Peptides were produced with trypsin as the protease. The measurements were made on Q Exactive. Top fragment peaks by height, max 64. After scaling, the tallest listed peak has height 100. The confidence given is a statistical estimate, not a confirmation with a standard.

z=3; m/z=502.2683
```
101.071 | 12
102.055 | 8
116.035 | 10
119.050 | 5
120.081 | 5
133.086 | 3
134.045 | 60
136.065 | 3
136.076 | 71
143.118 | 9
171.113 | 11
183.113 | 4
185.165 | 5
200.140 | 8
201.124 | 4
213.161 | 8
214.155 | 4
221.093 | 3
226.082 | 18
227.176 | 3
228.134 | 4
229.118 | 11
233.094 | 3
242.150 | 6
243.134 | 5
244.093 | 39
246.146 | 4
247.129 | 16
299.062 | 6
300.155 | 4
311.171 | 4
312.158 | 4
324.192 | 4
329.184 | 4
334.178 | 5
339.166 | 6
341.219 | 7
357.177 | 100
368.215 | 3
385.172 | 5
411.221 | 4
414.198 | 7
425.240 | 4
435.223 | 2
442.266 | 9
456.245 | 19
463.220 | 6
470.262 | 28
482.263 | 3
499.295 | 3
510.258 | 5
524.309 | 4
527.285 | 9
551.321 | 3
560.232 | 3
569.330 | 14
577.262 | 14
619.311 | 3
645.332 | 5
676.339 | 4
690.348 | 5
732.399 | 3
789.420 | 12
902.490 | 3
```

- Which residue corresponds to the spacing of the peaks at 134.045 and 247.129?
  Delta = 113.084; match: leucine or isoleucine (L/I) (residue mass 113.084).

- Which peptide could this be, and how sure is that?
  1. IDQLVYGLENIID (confident, 99%)

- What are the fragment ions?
  Imm-Q (101.071), Imm-E (102.055), y1-18 (116.035), y1 (134.045), Imm-Y (136.076), internal-GL-28 (143.118), internal-GL (171.113), internal-LV-28 (185.165), internal-NI-28 (200.140), a2 (201.124), internal-LV (213.161), internal-QL-28 (214.155), internal-YG (221.093), internal-II (227.176), internal-NI (228.134), b2 (229.118), internal-QL (242.150), internal-LE (243.134), internal-DQ (244.093), y2 (247.129), internal-GLE (300.155), a3 (329.184), internal-YGL (334.178), b3-18 (339.166), internal-QLV (341.219), b3 (357.177), internal-GLEN (414.198), a4 (442.266), y4-18 (456.245), internal-YGLE (463.220), b4 (470.262), b5-18 (551.321), b5 (569.330), b6 (732.399), b7 (789.420)

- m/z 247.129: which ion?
  The peak at m/z 247.129 is y2: the last 2 residues (ID), charge 1+.

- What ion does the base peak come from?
  m/z 357.177 represents b3, namely the first 3 residues (IDQ), charge 1+.